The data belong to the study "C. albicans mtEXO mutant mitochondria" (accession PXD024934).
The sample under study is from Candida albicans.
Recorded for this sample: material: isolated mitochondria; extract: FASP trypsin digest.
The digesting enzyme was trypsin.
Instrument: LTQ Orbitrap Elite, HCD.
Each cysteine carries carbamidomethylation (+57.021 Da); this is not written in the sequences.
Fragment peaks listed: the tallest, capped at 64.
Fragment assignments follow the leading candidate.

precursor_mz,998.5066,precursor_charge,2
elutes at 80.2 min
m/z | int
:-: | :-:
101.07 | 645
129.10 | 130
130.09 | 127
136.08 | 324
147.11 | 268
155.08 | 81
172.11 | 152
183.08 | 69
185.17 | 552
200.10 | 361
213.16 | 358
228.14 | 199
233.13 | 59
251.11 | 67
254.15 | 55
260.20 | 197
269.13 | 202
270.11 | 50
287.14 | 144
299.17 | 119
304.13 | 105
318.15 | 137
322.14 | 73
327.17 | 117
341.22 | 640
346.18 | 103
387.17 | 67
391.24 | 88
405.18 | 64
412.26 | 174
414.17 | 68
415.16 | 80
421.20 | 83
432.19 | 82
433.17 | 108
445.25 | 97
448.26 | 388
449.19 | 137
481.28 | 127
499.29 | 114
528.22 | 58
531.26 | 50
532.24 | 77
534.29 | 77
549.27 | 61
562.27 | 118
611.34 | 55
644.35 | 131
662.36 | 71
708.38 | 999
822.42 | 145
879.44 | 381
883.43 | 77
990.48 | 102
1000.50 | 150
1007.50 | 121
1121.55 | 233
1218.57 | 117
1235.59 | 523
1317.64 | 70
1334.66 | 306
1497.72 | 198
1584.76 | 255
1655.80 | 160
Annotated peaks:
147.11  y(1)
260.20  y(2)
391.24  y(3)
448.26  y(4)
708.38  y(6)
822.42  y(7)
879.44  y(8)
1007.50  y(9)
1121.55  y(10)
1235.59  y(11)
1334.66  y(12)
1497.72  y(13)
1584.76  y(14)
1655.80  y(15)
213.16  b(2)
341.22  b(3)
412.26  b(4)
499.29  b(5)
662.36  b(6)
129.10  y(1)-H2O
130.09  y(1)-NH3
990.48  y(9)-NH3
1218.57  y(11)-NH3
1317.64  y(12)-NH3
883.43  y(16)-H2O 2+
481.28  b(5)-H2O
644.35  b(6)-H2O
185.17  a(2)
172.11  internal QA-CO
200.10  internal QA
228.14  internal VQ
251.11  internal SY
269.13  internal GNP
287.14  internal QAS
299.17  internal VQA
304.13  internal ASY-H2O
318.15  internal PYG
322.14  internal ASY
414.17  internal NNQG
432.19  internal GNPY
449.19  internal PYGM
562.27  internal PYGMI
101.07  Q immonium
136.08  Y immonium
Match: LVQASYVNNQGNPYGMIK, 99%
Modifications: none | Formula: C88H138N24O27S | Calculated mass: 1994.9884 Da | Precursor error: +5.1 ppm | Share of listed intensity explained: 86% | Backbone bonds with an ion: 15 of 17 | Source protein: Small ribosomal subunit protein mS29 (CAALFM_C602370CA, A0A1D8PPW1) | Protein positions: 460-477 | Neutral mass: 1994.999 Da | Residues whose order the peaks leave open: L1-V2, P13-Y14